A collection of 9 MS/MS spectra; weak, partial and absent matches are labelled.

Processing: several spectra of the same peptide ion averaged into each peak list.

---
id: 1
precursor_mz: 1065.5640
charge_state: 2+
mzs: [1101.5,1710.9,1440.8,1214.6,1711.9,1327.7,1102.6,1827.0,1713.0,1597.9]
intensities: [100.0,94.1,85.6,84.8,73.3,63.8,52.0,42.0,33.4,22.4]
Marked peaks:
1101.5,y9
1214.6,y10 +I
1327.7,y11 +L
1440.8,y12 +L
1710.9,y15 +NGV
1102.6,y9 iso1
1711.9,y15 iso1
Proposed sequence: (itraq8)-DNGVLLIFDEVMTGFR (prob. 90%)
Mods: an iTRAQ 8-plex tag on the N-terminus
Matched intensity: 85%
Bond coverage: 5 of 15
From protein: Glutamate-1-semialdehyde 2,1-aminomutase 1, chloroplastic (GSA1, P42799)

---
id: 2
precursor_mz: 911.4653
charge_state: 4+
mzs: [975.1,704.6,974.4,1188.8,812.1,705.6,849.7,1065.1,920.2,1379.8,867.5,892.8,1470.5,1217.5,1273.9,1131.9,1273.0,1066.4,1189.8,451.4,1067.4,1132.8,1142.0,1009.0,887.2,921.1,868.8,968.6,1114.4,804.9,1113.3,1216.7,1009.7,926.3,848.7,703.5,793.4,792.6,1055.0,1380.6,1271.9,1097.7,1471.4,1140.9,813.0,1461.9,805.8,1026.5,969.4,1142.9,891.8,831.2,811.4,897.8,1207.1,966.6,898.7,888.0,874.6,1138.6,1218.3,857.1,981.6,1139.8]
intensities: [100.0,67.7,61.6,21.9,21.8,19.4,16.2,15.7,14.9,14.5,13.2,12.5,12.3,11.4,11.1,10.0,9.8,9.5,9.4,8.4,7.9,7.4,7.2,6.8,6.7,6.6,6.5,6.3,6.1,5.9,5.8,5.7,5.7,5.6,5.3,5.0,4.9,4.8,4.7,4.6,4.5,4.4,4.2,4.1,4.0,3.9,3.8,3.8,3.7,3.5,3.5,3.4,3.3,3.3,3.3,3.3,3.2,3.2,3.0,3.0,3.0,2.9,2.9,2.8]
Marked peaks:
451.4,y1 +K(itraq8)
704.6,y4 +PGV
867.5,y5 +Y
968.6,y6 +T
1097.7,y7 +E
1009.0,b15^2+
1066.4,b16^2+ +D
1131.9,b17^2+ +M
1188.8,b18^2+ +L
1217.5,b19^2+ +G
1273.9,b20^2+ +L
1470.5,b23^2+ +ETY
849.7,y5-18
1379.8,b22-18^2+
705.6,y4 iso1
Proposed sequence: (itraq8)-N(deam)NAIVC(cam)NIGHFDNEIDMLGLETYPGVK(itraq8) (prob. 25%); else (itraq8)-NN(deam)AIVC(cam)NIGHFDNEIDMLGLETYPGVK(itraq8) (prob. 25%); else (itraq8)-NNAIVC(cam)N(deam)IGHFDNEIDMLGLETYPGVK(itraq8) (prob. 20%); else (itraq8)-NNAIVC(cam)NIGHFDN(deam)EIDMLGLETYPGVK(itraq8) (prob. 15%)

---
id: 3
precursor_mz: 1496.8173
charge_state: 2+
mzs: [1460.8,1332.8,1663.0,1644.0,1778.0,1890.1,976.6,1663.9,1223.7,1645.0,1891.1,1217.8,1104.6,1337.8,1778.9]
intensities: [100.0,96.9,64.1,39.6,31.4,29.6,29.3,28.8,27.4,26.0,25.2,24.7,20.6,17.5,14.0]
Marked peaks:
1223.7,y8
1890.1,y14
1460.8,b11
976.6,y6-17
1891.1,y14 iso1
Proposed sequence: (itraq8)-AAGATWIQLDEPVLVMDLEGQK(itraq8) (prob. 60%); else something unlisted (prob. 40%)

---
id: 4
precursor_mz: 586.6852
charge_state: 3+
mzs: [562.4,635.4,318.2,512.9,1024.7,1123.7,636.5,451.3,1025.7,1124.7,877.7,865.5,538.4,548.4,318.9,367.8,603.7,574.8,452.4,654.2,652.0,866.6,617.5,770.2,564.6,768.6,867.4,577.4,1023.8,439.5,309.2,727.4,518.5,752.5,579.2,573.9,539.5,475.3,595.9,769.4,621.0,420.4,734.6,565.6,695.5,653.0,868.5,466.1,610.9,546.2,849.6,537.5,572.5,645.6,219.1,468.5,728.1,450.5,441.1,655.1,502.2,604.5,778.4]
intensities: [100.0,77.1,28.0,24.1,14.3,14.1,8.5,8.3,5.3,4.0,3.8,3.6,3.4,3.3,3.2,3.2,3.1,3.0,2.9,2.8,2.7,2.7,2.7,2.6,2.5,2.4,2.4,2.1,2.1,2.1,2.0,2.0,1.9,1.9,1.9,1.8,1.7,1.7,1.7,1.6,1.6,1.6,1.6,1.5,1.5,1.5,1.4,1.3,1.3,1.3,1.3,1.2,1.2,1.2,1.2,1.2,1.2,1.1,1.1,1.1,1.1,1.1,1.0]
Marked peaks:
451.3,y1 +K(itraq8)
538.4,y2 +S
635.4,y3 +P
318.2,y3^2+
367.8,y4^2+ +V
877.7,b5
439.5,b5^2+
1024.7,b6 +F
512.9,b6^2+
1123.7,b7 +V
562.4,b7^2+
452.4,y1 iso1
636.5,y3 iso1
1025.7,b6 iso1
1124.7,b7 iso1
Proposed sequence: (itraq8)-NVPYVFVPSK(itraq8) (prob. 99%)
Mods: an iTRAQ 8-plex tag on the N-terminus and an iTRAQ 8-plex tag on K10
Matched intensity: 77%
Bond coverage: 5 of 9

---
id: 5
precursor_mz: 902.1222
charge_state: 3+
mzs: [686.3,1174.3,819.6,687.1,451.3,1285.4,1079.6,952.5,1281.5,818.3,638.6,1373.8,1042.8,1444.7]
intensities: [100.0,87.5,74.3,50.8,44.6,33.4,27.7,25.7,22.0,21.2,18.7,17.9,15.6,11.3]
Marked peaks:
638.6,y11^2+
1079.6,b6
686.3,b8^2+ +YE
819.6,b11^2+ +GPL
818.3,y7-18
1444.7,y13-18
Proposed sequence: (itraq8)-YRVENLYEGPLDDQYAN(deam)AIR (prob. 30%); else (itraq8)-YRVENLYEGPLDDQ(deam)YANAIR (prob. 25%); else (itraq8)-YRVEN(deam)LYEGPLDDQYANAIR (prob. 5%); else something unlisted (prob. 40%)

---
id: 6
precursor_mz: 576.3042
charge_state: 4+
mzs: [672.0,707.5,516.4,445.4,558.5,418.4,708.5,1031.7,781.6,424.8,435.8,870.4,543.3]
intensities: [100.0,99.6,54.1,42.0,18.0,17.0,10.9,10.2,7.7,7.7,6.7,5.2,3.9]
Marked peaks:
870.4,y8
435.8,y8^2+
424.8,y11^3+ +IC(cam)Q
672.0,y12^2+ +A
707.5,y13^2+ +A
418.4,b1 +(itraq8)-I
445.4,b6^2+
1031.7,b8 +AA
516.4,b8^2+
781.6,b12^2+
558.5,b3-18
Proposed sequence: (itraq8)-ISAAEIAAIC(cam)QEAGMHAVR (prob. 90%)
Mods: an iTRAQ 8-plex tag on the N-terminus and carbamidomethylation on C10
Matched intensity: 96%
Bond coverage: 6 of 18
From protein: 26S proteasome regulatory subunit 6B homolog (RPT3, Q9SEI4)

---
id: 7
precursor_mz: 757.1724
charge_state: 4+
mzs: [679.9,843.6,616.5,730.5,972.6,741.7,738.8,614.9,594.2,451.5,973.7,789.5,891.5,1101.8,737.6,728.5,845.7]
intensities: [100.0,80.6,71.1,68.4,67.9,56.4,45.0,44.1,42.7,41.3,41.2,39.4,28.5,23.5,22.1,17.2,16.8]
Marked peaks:
451.5,y1 +K(itraq8)
728.5,y17^3+
616.5,b3 +(itraq8)-VLV
730.5,b4 +N
843.6,b5 +I
972.6,b6 +E
891.5,y14-17^2+
973.7,b6 iso1
Proposed sequence: (itraq8)-VLVNIEQQSPDIAQGVHGHFTK(itraq8) (prob. 90%)
Mods: an iTRAQ 8-plex tag on the N-terminus and an iTRAQ 8-plex tag on K22
Matched intensity: 52%
Bond coverage: 5 of 21

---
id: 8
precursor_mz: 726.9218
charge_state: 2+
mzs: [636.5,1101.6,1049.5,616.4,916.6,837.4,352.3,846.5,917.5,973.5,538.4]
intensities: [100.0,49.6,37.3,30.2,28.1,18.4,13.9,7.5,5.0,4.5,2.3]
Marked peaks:
352.3,y3 +IGY
837.4,y9
1049.5,y11 +LV
616.4,b3 +(itraq8)-VLV
916.6,b7
973.5,b8 +G
1101.6,b9 +Q
917.5,b7 iso1
Proposed sequence: (itraq8)-VLVTGAAGQIGY (prob. 90%)
Mods: an iTRAQ 8-plex tag on the N-terminus
Matched intensity: 63%
Bond coverage: 5 of 11

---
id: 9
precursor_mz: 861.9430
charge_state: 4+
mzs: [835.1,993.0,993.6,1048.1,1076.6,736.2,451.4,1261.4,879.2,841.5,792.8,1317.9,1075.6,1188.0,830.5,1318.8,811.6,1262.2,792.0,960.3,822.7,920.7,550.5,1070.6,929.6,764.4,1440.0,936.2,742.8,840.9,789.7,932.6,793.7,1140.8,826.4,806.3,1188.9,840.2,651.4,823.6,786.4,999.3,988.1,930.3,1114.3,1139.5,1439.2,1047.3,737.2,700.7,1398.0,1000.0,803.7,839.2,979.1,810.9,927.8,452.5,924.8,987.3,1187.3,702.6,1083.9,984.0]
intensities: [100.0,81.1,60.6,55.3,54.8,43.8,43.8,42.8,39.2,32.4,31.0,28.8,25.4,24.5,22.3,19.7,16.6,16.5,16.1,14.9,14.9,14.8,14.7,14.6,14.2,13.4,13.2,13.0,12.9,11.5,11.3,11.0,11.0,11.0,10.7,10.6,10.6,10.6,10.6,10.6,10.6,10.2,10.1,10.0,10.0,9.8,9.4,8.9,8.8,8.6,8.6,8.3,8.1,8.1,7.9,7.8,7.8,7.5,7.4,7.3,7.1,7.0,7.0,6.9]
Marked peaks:
451.4,y1 +K(itraq8)
550.5,y2 +V
651.4,y3 +T
811.6,y4 +C(cam)
924.8,y5 +I
803.7,y11^2+
988.1,y15^2+
700.7,b11^2+
736.2,b12^2+ +A
764.4,b13^2+ +G
920.7,b16^2+ +PNT
1114.3,b20^2+
1188.0,b21^2+ +F
1261.4,b22^2+ +F
1317.9,b23^2+ +I
1398.0,b24^2+ +C(cam)
979.1,y15-18^2+
452.5,y1 iso1
Proposed sequence: (itraq8)-HTGPGILSM(ox)ANAGPNTN(deam)GSQFFIC(cam)TVK(itraq8) (prob. 70%); else (itraq8)-HTGPGILSM(ox)ANAGPNTNGSQ(deam)FFIC(cam)TVK(itraq8) (prob. 15%); else (itraq8)-HTGPGILSM(ox)ANAGPN(deam)TNGSQFFIC(cam)TVK(itraq8) (prob. 5%)
From protein: Peptidyl-prolyl cis-trans isomerase CYP20-3, chloroplastic (CYP20-3, P34791)

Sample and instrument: The sample originates from Arabidopsis thaliana. How were the ions fragmented? By CID. Low-resolution MS/MS; allow 0.5 m/z on fragment masses.